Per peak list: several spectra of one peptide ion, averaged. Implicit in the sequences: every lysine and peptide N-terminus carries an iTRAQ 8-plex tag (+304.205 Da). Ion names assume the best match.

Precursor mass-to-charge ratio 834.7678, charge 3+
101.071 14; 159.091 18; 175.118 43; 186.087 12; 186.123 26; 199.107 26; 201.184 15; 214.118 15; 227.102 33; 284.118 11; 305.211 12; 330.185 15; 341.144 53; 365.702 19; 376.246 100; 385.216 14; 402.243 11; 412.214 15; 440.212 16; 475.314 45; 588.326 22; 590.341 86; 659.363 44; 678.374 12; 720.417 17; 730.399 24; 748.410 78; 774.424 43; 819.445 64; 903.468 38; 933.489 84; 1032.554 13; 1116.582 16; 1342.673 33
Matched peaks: Q immonium 101.071 | W immonium 159.091 | y1 175.118 | internal AN 186.087 | internal NV-CO 186.123 | internal PE-CO 199.107 | internal NV 214.118 | internal PE 227.102 | tag ion 305.211 | internal PEN 341.144 | b1 376.246 | y3-NH3 385.216 | y3 402.243 | internal PENV 440.212 | b2 475.314 | y4 588.326 | b3 590.341 | b4-H2O 659.363 | a5 720.417 | b5-H2O 730.399 | b5 748.410 | y6 774.424 | b6 819.445 | y7 903.468 | b7 933.489 | b8 1032.554 | y9 1116.582 | y11 1342.673
Suggested sequence: AVDSAANVQPENVESVWNLR, 0.99
Formula: C101[13C]7H172N31[15N]O36
Calculated mass: 2501.2817 Da
Explained intensity: 92%
Bonds covered: 14 of 19
Taxon: Arabidopsis thaliana
Order taken from the database: S4-A5, P10-E11, N12-V13, S15-V16, N18-L19

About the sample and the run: The sample was taken from Arabidopsis thaliana. Fragmentation method: HCD.